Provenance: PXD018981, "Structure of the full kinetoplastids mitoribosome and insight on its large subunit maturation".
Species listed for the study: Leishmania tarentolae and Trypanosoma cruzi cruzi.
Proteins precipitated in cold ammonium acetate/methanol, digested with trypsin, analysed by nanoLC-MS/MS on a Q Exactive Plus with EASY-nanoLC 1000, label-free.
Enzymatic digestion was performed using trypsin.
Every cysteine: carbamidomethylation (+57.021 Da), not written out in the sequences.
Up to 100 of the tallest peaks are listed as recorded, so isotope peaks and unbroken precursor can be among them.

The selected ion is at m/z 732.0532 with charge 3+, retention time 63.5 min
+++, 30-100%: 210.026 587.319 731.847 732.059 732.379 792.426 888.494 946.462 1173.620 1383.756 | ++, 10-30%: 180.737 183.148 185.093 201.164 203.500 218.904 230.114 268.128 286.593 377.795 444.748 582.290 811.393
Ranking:
  AASPSTGPAAPIPTSPSTSGGRVK 0.60
Marked peaks: y(12)+ at 1173.620; y(9)+ at 888.494; y(12)++ at 587.319; y(14)+ at 1383.756; y(9)++ at 444.748; b(10)+ at 811.393; internal SP at 185.093; b(3)+ at 230.114